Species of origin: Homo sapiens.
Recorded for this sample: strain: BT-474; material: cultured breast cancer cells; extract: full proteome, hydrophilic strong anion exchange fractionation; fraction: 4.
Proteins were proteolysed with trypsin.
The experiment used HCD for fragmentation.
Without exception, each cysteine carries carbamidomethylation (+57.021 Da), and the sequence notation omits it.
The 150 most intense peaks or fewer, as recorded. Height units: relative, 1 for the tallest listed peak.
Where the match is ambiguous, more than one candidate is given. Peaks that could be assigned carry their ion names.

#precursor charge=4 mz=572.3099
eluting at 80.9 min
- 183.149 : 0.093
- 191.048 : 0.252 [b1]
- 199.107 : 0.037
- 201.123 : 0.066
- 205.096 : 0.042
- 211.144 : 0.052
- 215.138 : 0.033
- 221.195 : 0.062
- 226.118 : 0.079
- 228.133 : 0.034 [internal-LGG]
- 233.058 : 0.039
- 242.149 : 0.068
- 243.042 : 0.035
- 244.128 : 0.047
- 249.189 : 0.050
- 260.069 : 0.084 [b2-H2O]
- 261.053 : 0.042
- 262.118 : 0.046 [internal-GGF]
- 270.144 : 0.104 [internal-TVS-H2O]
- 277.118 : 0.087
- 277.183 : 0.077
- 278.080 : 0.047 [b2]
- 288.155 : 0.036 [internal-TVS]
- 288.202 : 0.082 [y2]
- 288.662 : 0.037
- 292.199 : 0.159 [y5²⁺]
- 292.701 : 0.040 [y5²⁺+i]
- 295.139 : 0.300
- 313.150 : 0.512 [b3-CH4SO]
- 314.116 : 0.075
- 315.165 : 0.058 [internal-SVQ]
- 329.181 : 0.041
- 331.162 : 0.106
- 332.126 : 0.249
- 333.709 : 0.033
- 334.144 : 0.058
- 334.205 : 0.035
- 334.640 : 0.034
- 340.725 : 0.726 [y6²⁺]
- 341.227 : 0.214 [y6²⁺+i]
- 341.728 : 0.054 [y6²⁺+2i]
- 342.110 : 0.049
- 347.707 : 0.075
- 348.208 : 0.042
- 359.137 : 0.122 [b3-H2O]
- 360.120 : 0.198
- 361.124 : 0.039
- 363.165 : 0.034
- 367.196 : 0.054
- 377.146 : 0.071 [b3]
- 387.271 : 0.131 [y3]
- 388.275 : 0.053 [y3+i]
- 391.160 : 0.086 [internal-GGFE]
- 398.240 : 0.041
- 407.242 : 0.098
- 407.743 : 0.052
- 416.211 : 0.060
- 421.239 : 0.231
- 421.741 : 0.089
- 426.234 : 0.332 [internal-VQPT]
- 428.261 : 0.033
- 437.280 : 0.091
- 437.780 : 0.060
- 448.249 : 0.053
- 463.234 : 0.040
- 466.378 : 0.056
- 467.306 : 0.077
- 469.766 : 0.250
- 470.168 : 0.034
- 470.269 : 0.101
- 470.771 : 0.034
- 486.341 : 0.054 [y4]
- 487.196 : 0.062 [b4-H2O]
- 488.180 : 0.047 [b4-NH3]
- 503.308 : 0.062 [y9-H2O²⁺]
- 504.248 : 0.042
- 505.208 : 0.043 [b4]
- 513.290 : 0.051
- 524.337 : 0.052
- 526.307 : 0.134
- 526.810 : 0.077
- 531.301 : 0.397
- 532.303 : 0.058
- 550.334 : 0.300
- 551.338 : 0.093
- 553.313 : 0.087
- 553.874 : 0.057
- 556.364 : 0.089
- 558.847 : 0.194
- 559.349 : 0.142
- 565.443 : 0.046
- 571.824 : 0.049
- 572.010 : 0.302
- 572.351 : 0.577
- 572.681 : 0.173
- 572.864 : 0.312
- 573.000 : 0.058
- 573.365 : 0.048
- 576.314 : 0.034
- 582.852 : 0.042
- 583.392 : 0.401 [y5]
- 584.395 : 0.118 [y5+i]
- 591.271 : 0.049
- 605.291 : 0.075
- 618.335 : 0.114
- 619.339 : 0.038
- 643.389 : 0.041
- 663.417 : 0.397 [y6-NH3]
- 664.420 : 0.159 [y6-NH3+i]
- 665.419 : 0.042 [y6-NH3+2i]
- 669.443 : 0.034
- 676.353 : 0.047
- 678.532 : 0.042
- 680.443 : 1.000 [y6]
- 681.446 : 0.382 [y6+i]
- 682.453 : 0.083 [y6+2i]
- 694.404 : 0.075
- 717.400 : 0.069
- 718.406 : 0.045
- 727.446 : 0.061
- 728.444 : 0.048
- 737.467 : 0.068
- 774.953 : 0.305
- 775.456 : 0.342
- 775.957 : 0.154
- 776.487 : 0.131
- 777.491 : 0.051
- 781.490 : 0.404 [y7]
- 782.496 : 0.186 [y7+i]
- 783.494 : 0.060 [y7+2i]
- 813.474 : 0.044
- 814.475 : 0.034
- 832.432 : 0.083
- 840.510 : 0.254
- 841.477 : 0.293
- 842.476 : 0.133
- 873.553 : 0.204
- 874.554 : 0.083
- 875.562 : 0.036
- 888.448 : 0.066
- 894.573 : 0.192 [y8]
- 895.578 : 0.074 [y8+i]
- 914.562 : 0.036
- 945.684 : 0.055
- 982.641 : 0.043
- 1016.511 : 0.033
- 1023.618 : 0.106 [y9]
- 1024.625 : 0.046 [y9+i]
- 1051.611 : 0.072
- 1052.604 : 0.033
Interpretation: (carb)-M(ox)SVQPTVSLGGFEITPPVVLR, probability 0.99
Formula: C102H168N26O31S | Precursor mass error: +0.7 ppm | Intensity explained: 41% | Bond coverage: 12 of 20 | Source protein: Nucleophosmin (NPM1, P06748) | Protein positions: 81-101